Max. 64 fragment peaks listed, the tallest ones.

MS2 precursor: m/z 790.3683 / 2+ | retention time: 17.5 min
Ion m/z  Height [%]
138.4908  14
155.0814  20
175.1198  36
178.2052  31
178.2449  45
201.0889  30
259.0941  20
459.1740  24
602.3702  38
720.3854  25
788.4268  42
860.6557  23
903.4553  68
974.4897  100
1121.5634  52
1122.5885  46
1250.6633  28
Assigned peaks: y1 +R (175.12) | y5 (602.37) | y7 +AD (788.43) | y8 +D (903.46) | y9 +A (974.49) | y10 +F (1121.56) | b2 +EA (201.09) | b4 +EE (459.17) | EE internal (259.09)
Leading candidate: EAEEFADADAEVKR 99%
Mods: none; Precursor error: +3.7 ppm; Intensity explained: 64%; Cleavages seen: 7 of 13; Order taken from the database: E1-A2, A8-D9, A10-K13

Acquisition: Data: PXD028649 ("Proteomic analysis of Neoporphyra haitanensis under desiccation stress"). Organism: Pyropia haitanensis. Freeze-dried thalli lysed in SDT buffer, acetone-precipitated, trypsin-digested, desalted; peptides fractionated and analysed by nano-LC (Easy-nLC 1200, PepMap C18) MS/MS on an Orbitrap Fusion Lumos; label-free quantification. Sample conditions: material: thalli; treatment: hydrated (control). Peptides were produced with trypsin as the protease. Mass spectrometer: Orbitrap Fusion Lumos. Fragmentation method: HCD.